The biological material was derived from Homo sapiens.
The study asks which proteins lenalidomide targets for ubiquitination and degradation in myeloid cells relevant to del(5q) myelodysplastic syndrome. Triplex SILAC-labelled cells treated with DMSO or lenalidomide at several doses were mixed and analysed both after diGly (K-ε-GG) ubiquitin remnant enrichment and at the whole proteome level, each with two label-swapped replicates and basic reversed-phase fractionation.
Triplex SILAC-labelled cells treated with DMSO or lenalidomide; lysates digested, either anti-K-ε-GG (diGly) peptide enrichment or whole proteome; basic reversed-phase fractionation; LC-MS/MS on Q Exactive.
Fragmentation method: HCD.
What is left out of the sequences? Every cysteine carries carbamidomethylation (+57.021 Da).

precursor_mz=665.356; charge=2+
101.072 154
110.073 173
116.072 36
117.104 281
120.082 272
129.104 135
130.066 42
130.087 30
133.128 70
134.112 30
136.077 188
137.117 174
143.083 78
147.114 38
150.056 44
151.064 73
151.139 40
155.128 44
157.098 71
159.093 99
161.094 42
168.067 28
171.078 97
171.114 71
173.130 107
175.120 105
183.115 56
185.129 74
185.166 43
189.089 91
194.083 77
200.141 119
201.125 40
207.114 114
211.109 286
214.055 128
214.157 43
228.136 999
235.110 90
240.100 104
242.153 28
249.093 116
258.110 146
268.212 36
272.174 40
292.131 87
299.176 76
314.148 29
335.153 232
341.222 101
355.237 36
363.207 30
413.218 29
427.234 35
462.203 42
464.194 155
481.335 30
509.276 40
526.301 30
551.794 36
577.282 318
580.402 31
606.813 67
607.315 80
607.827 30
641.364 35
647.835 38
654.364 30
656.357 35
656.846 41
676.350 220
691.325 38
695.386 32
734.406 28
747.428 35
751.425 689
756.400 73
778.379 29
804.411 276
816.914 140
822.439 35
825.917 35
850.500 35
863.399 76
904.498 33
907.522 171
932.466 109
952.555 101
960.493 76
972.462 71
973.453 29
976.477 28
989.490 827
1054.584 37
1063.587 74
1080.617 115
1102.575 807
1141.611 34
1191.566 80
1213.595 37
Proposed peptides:
1) VQLGQQVLECR, high
Modified residues: only the fixed ones | Cleavages seen: 9 of 10 | Protein match: Protein-tyrosine sulfotransferase 2 (TPST2, O60704) | Taxon: Homo sapiens | Observed mass: 1328.697 Da | Order not fixed by the main ion series: V1-Q2
Ions assigned:
ion	m/z
imm. Q	101.072
internal LG	171.114
y1	175.120
a2	200.141
b2-NH3	211.109
internal QL-CO	214.157
b2	228.136
internal QL	242.153
internal QLG	299.176
internal GQQ	314.148
y2	335.153
b3	341.222
internal GQQV	413.218
internal QLGQ	427.234
y3	464.194
b5-NH3	509.276
b5	526.301
y9²⁺	551.794
y4	577.282
y10-H2O²⁺	606.813
y10-H2O²⁺ iso1	607.315
b6	654.364
prec-H2O²⁺	656.357
prec-NH3²⁺	656.846
y5	676.350
y6	804.411
y7	932.466
y8-NH3	972.462
y8	989.490
y9	1102.575